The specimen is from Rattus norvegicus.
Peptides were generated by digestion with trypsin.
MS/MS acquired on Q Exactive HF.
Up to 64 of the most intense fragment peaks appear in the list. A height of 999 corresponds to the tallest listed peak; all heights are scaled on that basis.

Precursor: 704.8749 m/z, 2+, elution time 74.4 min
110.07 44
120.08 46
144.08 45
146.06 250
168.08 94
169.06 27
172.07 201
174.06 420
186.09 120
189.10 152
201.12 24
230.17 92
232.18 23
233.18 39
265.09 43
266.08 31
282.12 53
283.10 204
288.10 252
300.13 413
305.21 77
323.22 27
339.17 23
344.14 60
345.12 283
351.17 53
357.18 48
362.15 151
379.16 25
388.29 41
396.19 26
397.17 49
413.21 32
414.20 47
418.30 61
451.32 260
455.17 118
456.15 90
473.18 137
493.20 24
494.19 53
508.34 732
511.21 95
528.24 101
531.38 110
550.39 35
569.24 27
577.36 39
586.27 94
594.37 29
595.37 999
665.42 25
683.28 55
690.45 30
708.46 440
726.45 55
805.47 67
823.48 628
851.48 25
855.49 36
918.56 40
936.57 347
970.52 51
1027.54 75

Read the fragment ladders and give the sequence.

At charge 2+, a precursor m/z of 704.8749 gives a neutral mass of 1407.735 Da.

Here is the y series, read from the C-terminus and starting from water plus a proton (19.018):
y1 451.32: +432.30 = K(+304.21)
y2 508.34: +57.02 = G
y3 595.37: +87.03 = S
y4 708.46: +113.09 = L/I
y5 823.48: +115.02 = D
y6 936.57: +113.09 = L/I
Gap from the last y ion to MH+: 472.17 = an unassigned stretch

With a proton (1.007) as the starting point, the b ladder from the N-terminus reads:
b1 174.06: +173.05 = M with the terminal +42.01
b2 288.10: +114.04 = N
b3 345.12: +57.02 = G
b4 473.18: +128.06 = Q
b5 586.27: +113.09 = L/I

The match is the peptide [+42.0106]-MNGQLDLSGK[+304.2071]. Its calculated mass is 1407.735 Da. The mass differences alone cannot distinguish L from I.

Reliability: very high
Fragment matches:
144.08  int(NG-CO)
146.06  a1
172.07  int(NG)
174.06  b1
186.09  int(GQ)
201.12  int(LS)
288.10  b2
300.13  int(NGQ)
305.21  cleaved tag
345.12  b3
357.18  int(QLD)
413.21  int(NGQL)
414.20  int(GQLD)
451.32  y1
455.17  b4-H2O
456.15  b4-NH3
473.18  b4
508.34  y2
569.24  b5-NH3
577.36  y3-H2O
586.27  b5
595.37  y3
683.28  b6-H2O
690.45  y4-H2O
708.46  y4
805.47  y5-H2O
823.48  y5
918.56  y6-H2O
936.57  y6